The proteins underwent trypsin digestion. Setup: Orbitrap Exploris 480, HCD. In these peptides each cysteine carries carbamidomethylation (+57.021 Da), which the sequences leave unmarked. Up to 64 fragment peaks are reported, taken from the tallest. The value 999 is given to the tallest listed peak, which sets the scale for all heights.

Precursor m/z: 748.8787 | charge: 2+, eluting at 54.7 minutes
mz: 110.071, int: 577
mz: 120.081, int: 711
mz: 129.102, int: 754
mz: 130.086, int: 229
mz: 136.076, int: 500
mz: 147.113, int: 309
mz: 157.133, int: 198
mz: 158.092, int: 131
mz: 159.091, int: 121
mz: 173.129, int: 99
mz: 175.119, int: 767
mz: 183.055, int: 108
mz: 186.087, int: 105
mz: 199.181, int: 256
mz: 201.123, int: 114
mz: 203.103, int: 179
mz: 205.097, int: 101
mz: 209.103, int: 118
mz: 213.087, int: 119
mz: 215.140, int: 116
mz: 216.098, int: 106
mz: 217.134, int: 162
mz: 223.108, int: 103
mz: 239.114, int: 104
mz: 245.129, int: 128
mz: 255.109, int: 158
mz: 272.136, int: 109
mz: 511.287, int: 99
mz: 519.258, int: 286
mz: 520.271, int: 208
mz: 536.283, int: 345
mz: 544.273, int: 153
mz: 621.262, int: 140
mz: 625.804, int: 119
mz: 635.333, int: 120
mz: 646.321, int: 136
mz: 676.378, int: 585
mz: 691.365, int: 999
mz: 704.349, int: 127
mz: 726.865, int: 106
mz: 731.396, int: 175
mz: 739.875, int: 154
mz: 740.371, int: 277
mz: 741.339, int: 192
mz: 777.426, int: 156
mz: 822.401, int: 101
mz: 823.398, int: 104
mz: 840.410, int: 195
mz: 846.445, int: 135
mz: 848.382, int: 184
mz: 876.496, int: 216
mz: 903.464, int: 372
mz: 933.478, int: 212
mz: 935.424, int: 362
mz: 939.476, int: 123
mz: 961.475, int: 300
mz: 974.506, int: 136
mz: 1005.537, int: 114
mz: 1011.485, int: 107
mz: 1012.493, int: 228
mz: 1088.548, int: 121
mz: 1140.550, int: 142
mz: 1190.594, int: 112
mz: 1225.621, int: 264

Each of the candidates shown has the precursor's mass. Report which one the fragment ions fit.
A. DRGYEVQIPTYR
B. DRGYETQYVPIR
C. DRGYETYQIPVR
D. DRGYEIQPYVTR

Best fit: A
b and y ions with a match: 11 for A, 7 for B, 7 for C and 7 for D.

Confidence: 0.99
Fragment matches:
- y1, 175.119
- y4, 536.283
- y6, 777.426
- y7, 876.496
- y8, 1005.537
- y10, 1225.621
- y11++, 691.365
- b2, 272.136
- b5, 621.262
- b7, 848.382
- b8, 961.475
- y1-NH3, 158.092
- y4-NH3, 519.258
- b2-NH3, 255.109
- a8, 933.478
- p-H2O++, 739.875
- p-NH3++, 740.371
- imm(Y), 136.076
Likely interfering peptide: EGKDPDVVVITNAGGGNLTGTAR [z=3] - b7 741.339, b8 840.410, y9 846.445, y10 903.464, b9 939.476, y11 974.506, y12 1088.548